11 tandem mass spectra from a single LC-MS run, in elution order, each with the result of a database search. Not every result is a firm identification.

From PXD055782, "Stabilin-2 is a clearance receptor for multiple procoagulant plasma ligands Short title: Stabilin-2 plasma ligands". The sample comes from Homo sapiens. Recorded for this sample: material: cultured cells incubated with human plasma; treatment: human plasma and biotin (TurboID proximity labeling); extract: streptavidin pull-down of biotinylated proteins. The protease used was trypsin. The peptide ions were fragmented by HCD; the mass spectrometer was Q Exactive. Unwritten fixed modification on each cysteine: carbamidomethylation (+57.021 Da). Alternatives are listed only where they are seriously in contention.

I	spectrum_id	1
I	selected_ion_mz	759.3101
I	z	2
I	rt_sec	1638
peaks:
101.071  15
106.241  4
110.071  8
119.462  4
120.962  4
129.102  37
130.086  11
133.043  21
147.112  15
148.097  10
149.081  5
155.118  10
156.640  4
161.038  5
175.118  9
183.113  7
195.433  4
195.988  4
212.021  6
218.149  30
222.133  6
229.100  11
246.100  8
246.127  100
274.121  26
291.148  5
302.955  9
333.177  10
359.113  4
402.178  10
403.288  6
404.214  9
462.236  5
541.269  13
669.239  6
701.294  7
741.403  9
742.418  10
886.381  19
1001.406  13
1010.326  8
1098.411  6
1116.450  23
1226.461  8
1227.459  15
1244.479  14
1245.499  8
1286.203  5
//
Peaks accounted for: 147.11 -> y1, 218.15 -> y2, 333.18 -> y3, 404.21 -> y4, 541.27 -> y5, 701.29 -> y6, 886.38 -> y8, 1001.41 -> y9, 1116.45 -> y10, 1244.48 -> y11, 274.12 -> b2, 402.18 -> b3, 129.10 -> y1-18, 130.09 -> y1-17, 1098.41 -> y10-18, 1226.46 -> y11-18, 1227.46 -> y11-17, 133.04 -> a1, 246.13 -> a2, 101.07 -> immonium Q, 110.07 -> immonium H
Suggested sequence: CLQDN[Deamidated]GQCHADAK
ID confidence: 0.99
Also possible: none

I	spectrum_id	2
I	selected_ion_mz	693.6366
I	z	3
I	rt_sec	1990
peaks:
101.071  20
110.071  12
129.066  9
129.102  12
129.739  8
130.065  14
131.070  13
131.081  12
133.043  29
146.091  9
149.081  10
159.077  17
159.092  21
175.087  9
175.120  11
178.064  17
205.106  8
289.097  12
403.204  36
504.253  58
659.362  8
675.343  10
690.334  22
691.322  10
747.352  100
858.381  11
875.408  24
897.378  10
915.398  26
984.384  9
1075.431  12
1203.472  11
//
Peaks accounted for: 175.12 -> y1, 403.20 -> y4, 504.25 -> y5, 690.33 -> y6, 747.35 -> y7, 875.41 -> y8, 159.08 -> b2, 915.40 -> b9, 1075.43 -> b10, 1203.47 -> b11, 858.38 -> y8-17, 897.38 -> b9-18, 131.08 -> a2, 289.10 -> int. CQ, 101.07 -> immonium Q, 110.07 -> immonium H, 133.04 -> immonium C(cam), 159.09 -> immonium W
Suggested sequence: TGTGTHTCVCQQGWTGNGR picked at isotope +1
ID confidence: 0.99
Also possible: none

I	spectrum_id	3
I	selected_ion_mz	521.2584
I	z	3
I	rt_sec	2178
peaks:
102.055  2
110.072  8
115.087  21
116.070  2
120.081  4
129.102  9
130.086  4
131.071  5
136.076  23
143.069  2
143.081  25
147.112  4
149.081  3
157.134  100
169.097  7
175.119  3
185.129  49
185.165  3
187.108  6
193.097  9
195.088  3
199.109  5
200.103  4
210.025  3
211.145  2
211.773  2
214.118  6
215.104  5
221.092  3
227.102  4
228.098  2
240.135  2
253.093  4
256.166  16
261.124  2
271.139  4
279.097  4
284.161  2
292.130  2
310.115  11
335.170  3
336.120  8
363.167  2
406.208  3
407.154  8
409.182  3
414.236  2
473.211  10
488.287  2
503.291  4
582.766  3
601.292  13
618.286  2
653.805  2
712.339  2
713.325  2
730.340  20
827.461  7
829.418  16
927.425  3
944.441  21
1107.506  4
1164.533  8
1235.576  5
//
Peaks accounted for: 175.12 -> y1, 473.21 -> y4, 730.34 -> y6, 829.42 -> y7, 944.44 -> y8, 1107.51 -> y9, 1164.53 -> y10, 582.77 -> y10^2, 1235.58 -> y11, 618.29 -> y11^2, 653.81 -> y12^2, 185.13 -> b2, 256.17 -> b3, 712.34 -> y6-18, 713.33 -> y6-17, 406.21 -> y7-18^2, 927.43 -> y8-17, 157.13 -> a2, 115.09 -> int. AA-28, 143.08 -> int. AA, 187.11 -> int. DV-28, 193.10 -> int. GY-28, 200.10 -> int. AAG, 214.12 -> int. AAA, 215.10 -> int. DV, 221.09 -> int. GY, 271.14 -> int. AAAG, 279.10 -> int. YD, 292.13 -> int. AGY, 336.12 -> int. GYD, 363.17 -> int. AAGY, 407.15 -> int. AGYD, 102.06 -> immonium E, 136.08 -> immonium Y
Suggested sequence: ALAAAGYDVEKNN[Ammonia-loss]SR
ID confidence: 0.35
Also possible: ALAAAGYDVEKN[Ammonia-loss]NSR, probability 0.35

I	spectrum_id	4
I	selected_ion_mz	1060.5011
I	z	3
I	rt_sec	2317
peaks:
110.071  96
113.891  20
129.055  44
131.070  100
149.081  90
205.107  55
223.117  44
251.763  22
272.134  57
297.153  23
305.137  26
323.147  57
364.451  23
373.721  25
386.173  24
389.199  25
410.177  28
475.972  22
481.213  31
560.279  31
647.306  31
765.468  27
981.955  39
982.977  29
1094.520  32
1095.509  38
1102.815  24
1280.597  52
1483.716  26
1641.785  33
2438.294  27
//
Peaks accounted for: 647.31 -> y6, 297.15 -> b3, 110.07 -> immonium H
Suggested sequence: QAPGKGLEWVAVM[Oxidation]SYN[Deamidated]GNNKHYADSVNGR
ID confidence: 0.25
Also possible: QAPGKGLEWVAVM[Oxidation]SYNGNN[Deamidated]KHYADSVNGR, probability 0.10; QAPGKGLEWVAVM[Oxidation]SYNGN[Deamidated]NKHYADSVNGR, probability 0.05

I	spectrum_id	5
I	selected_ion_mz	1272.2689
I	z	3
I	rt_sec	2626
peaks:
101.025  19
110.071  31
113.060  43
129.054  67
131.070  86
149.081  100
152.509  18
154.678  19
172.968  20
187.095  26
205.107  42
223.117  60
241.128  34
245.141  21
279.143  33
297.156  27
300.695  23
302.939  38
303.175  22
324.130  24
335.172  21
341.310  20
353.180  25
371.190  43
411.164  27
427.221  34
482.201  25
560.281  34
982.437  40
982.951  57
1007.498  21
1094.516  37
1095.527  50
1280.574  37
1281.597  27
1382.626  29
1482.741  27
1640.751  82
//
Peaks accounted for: 303.18 -> y2, 245.14 -> y4^2, 560.28 -> b5, 427.22 -> b7^2, 110.07 -> immonium H
Suggested sequence: FVDTPRHVEVQVFGDHHGN[Deamidated]AVYLFERDCSVQR
ID confidence: 0.30
Also possible: FVDTPRHVEVQVFGDHHGNAVYLFERDCSVQR picked at isotope +1, probability 0.15; FVDTPRHVEVQ[Deamidated]VFGDHHGNAVYLFERDCSVQR, probability 0.15

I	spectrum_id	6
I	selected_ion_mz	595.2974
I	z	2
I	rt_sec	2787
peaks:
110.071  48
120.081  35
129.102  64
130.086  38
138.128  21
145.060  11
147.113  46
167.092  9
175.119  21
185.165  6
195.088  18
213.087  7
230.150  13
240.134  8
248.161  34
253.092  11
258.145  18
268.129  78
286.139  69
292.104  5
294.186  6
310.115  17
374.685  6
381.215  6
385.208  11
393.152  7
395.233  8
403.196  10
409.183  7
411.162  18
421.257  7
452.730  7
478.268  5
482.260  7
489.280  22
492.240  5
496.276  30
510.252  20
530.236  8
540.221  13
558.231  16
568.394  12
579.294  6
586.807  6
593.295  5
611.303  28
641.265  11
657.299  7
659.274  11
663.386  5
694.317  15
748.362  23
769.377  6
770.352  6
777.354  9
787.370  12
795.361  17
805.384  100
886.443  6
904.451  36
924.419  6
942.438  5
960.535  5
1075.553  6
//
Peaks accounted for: no ion series assigned
Suggested sequence: no confident match

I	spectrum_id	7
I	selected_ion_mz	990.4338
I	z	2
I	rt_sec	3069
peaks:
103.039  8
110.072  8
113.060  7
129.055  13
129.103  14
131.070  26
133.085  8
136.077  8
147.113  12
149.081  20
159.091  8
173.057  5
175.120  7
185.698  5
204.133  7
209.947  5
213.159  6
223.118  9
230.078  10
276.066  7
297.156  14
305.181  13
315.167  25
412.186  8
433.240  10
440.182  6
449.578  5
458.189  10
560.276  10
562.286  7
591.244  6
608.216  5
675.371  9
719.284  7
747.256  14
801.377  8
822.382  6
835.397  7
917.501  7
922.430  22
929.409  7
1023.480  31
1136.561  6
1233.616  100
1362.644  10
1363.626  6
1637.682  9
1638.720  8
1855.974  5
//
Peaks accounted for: 147.11 -> y1, 204.13 -> y2, 305.18 -> y3, 433.24 -> y4, 562.29 -> y5, 675.37 -> y6, 835.40 -> y7, 922.43 -> y8, 1023.48 -> y9, 1136.56 -> y10, 1233.62 -> y11, 1362.64 -> y12, 173.06 -> b2, 230.08 -> b3, 458.19 -> b5, 747.26 -> b7, 129.10 -> y1-18, 560.28 -> y10-17^2, 440.18 -> b5-18, 276.07 -> int. DC
Suggested sequence: GN[Deamidated]GIDCEPITSCLEQTGK
ID confidence: 0.95
Also possible: none

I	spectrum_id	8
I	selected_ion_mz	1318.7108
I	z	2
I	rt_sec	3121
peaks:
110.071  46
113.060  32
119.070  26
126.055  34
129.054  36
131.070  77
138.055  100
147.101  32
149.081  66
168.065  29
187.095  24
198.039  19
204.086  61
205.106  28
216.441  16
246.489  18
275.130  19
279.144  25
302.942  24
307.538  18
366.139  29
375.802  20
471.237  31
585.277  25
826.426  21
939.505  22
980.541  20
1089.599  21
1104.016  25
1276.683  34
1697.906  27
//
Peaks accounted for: 1089.60 -> y10, 1697.91 -> y16, 471.24 -> b4, 585.28 -> b5, 826.43 -> b7, 939.51 -> b8, 1276.68 -> b11, 110.07 -> immonium H
Suggested sequence: YGLHNIQISHLSIASSQVELVEAK
ID confidence: 0.90
Also possible: none

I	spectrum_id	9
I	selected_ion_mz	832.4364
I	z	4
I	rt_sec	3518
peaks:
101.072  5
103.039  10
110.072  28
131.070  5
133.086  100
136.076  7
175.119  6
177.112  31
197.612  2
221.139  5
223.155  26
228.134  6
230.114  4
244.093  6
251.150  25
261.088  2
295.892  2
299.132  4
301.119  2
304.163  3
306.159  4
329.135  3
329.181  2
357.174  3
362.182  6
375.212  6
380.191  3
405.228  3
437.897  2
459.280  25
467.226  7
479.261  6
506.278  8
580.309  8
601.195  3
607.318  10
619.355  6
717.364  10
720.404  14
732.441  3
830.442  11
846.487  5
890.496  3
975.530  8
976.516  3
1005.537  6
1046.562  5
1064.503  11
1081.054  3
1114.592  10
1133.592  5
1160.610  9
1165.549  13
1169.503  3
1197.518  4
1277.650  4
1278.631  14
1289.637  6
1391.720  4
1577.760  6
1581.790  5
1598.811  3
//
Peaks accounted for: 175.12 -> y1, 459.28 -> y3, 251.15 -> b2, 380.19 -> b3, 479.26 -> b4, 607.32 -> b5, 304.16 -> b5^2, 720.40 -> b6, 1005.54 -> b9, 1133.59 -> b10, 362.18 -> b3-18, 1278.63 -> b11-18, 223.16 -> a2, 329.18 -> int. SIQ, 357.17 -> int. EVQ, 101.07 -> immonium Q, 110.07 -> immonium H, 136.08 -> immonium Y
Suggested sequence: HIEVQILGDQYGNILHLYERDCSIQRR picked at isotope +1
ID confidence: 0.75
Also possible: HIEVQILGDQYGN[Deamidated]ILHLYERDCSIQRR, probability 0.15

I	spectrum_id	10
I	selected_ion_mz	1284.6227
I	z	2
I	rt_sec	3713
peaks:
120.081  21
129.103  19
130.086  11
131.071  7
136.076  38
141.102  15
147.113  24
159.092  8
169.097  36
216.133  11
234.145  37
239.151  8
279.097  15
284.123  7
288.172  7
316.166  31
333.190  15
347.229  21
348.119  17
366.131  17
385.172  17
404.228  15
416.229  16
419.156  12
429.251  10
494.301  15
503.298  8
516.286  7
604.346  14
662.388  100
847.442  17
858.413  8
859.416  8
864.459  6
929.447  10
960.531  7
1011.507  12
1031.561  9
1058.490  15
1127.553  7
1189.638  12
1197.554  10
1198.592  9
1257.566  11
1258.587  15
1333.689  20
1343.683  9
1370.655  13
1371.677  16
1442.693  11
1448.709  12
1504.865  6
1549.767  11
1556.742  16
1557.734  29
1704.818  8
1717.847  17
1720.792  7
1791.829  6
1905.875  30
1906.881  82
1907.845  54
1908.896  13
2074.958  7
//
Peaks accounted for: 147.11 -> y1, 234.15 -> y2, 347.23 -> y3, 494.30 -> y4, 662.39 -> y6, 864.46 -> y8, 1011.51 -> y9, 858.41 -> b6, 929.45 -> b7, 1058.49 -> b8, 1258.59 -> b10, 1371.68 -> b11, 1442.69 -> b12, 1557.73 -> b13, 1704.82 -> b14, 1791.83 -> b15, 1906.88 -> b16, 2074.96 -> b18, 129.10 -> y1-18, 130.09 -> y1-17, 216.13 -> y2-18, 239.15 -> b2-17, 141.10 -> int. PA-28, 169.10 -> int. PA, 284.12 -> int. DPA, 316.17 -> int. PAF, 429.25 -> int. PAFI, 516.29 -> int. PAFIS, 120.08 -> immonium F, 136.08 -> immonium Y, 859.42 -> b6 M+1
Suggested sequence: VREYYFAEAQ[Deamidated]IADFSDPAFISK
ID confidence: 0.98
Also possible: none

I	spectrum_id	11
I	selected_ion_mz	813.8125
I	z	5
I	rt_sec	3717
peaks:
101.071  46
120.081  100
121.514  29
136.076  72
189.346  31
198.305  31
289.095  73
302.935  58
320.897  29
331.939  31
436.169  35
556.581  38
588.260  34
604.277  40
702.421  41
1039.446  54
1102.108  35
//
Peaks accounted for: 702.42 -> y6, 604.28 -> b5, 1039.45 -> b9, 101.07 -> immonium Q, 120.08 -> immonium F, 136.08 -> immonium Y
Suggested sequence: KEM[Oxidation]AQYASNITSVLCQFPSQQIANILDSHAATLNRK picked at isotope +1
ID confidence: 0.55
Also possible: none